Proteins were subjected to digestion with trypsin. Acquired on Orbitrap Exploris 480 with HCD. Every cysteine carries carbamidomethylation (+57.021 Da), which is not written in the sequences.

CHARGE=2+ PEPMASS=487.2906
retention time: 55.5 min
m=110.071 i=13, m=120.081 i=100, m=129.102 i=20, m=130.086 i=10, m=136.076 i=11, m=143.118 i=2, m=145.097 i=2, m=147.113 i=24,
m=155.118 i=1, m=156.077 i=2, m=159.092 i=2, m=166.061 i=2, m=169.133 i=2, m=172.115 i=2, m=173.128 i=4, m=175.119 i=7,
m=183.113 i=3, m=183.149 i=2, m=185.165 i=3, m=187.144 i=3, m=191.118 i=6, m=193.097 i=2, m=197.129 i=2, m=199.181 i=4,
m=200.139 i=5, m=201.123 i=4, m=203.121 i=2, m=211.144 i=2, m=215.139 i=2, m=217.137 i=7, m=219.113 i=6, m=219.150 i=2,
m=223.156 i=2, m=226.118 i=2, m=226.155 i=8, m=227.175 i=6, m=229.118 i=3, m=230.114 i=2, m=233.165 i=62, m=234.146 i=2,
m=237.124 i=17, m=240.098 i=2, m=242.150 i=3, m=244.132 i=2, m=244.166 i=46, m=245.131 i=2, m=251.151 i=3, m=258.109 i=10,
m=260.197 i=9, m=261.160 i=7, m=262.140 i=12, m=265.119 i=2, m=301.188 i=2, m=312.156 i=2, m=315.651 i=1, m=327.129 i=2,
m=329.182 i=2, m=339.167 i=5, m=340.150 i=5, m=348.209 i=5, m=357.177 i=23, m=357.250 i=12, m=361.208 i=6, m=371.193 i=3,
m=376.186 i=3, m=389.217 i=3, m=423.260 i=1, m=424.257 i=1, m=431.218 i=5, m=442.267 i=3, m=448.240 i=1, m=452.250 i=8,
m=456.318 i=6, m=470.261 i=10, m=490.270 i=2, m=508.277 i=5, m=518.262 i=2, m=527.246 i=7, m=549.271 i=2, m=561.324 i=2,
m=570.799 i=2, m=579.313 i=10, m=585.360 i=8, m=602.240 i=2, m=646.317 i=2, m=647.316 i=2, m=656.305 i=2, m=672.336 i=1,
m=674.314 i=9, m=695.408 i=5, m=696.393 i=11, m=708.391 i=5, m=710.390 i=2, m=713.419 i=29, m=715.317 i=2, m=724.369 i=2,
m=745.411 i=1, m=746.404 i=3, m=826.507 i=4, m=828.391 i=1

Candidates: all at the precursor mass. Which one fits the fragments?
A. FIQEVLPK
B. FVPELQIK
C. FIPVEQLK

The answer is A. Matching the b and y ions to the spectrum gives 10 for A, 3 for B and 5 for C.

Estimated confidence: 0.99
Fragment annotation: 120.081 is F immonium; 129.102 is y1-H2O; 130.086 is y1-NH3; 147.113 is y1; 183.149 is int. LP-CO; 201.123 is int. EV-CO; 211.144 is int. LP; 226.155 is y2-H2O; 229.118 is int. EV; 230.114 is int. QE-CO; 233.165 is a2; 240.098 is int. QE-H2O; 242.150 is int. IQ; 244.166 is y2; 258.109 is int. QE; 261.160 is b2; 339.167 is int. QEV-H2O; 348.209 is y6-H2O++; 357.177 is int. QEV; 357.250 is y3; 371.193 is int. IQE; 389.217 is b3; 456.318 is y4; 470.261 is int. IQEV; 518.262 is b4; 585.360 is y5; 695.408 is y6-H2O; 696.393 is y6-NH3; 713.419 is y6; 826.507 is y7